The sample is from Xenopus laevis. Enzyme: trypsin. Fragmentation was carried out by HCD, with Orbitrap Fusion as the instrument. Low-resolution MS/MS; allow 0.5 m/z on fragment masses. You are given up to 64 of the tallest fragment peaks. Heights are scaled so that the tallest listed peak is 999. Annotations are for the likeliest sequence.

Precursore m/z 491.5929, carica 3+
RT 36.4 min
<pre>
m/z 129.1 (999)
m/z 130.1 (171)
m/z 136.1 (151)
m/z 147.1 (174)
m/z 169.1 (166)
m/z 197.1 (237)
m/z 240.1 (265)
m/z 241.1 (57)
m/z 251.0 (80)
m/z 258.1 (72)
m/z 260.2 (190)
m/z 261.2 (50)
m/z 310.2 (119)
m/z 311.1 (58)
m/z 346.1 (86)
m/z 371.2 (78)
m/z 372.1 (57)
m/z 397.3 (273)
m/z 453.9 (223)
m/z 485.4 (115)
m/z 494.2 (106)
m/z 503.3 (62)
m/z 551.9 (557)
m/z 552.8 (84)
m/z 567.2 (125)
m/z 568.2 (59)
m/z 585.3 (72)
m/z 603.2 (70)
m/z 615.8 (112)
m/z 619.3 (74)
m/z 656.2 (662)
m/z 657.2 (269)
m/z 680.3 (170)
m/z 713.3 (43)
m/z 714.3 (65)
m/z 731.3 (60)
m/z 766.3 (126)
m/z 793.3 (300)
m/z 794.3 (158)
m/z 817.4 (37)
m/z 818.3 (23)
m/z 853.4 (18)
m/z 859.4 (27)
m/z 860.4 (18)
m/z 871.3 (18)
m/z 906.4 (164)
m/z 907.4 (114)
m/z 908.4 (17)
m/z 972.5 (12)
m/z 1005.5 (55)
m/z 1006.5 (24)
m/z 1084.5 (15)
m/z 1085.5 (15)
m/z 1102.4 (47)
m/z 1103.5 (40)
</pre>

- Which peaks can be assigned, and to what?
  346.1 = y3 +NGR; 656.2 = y5 +YF; 793.3 = y6 +H; 397.3 = y6^2; 906.4 = y7 +L; 1005.5 = y8 +V; 503.3 = y8^2; 1102.4 = y9 +P; 551.9 = y9^2; 615.8 = y10^2 +K; 371.2 = b3 +[Acetyl]-AEK; 567.2 = b5 +PV; 817.4 = b7 +LH; 453.9 = y7^2 or y11^3; 680.3 = b6 or y11^2; 485.4 = parent-H2O^3; 136.1 = Imm-Y; 568.2 = b5 M+1; 657.2 = y5 M+1; 794.3 = y6 M+1; 818.3 = b7 M+1; 907.4 = y7 M+1; 1006.5 = y8 M+1; 1103.5 = y9 M+1

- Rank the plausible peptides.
  [Acetyl]-AEKPVLHYFNGR
Est. probability: 0.99

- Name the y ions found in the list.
  y3, y5, y6, y7, y8, y9 and y10.